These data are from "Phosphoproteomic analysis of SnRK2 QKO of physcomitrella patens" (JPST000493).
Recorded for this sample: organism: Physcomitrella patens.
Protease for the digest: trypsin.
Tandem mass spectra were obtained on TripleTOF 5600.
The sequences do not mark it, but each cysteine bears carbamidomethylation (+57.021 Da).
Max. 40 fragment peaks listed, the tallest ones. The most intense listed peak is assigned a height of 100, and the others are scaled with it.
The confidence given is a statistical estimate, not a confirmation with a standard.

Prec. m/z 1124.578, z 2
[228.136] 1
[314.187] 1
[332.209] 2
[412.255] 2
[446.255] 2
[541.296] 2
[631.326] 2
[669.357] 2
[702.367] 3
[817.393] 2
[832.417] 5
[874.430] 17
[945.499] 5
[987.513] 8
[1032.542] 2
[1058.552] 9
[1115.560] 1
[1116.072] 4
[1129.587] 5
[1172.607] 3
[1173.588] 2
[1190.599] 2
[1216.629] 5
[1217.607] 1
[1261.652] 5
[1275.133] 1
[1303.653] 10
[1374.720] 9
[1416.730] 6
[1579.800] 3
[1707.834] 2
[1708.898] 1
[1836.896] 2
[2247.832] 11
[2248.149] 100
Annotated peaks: {"446.255": "y4", "702.367": "y7 +ANA", "817.393": "y8 +D", "874.430": "y9 +G", "987.513": "y10 +L", "1058.552": "y11 +A", "1129.587": "y12 +A", "1216.629": "y13 +S", "1303.653": "y14 +S", "1416.730": "y15 +L", "1579.800": "y16 +Y", "1707.834": "y17 +Q", "1836.896": "y18 +E", "228.136": "b2 +VQ", "412.255": "b4 +LA", "541.296": "b5 +E", "669.357": "b6 +Q", "832.417": "b7 +Y", "945.499": "b8 +L", "1032.542": "b9 +S", "1190.599": "b11 +SA", "1261.652": "b12 +A", "1374.720": "b13 +L", "1172.607": "b11-H2O", "1173.588": "b11-NH3", "1115.560": "precursor-H2O^2", "1116.072": "precursor-NH3^2", "2248.149": "precursor"}
Call: VQLAEQYLSSAALGDANADAIK
Match confidence: high
Modified residues: none
Elemental formula: C97H158N26O35
Calculated mass: 2247.1383 Da
Bonds covered: 14 of 21
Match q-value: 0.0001
Measured neutral mass: 2247.141 Da
Residues whose order the peaks leave open: V1-Q2, L3-A4, A16-A18, D19-K22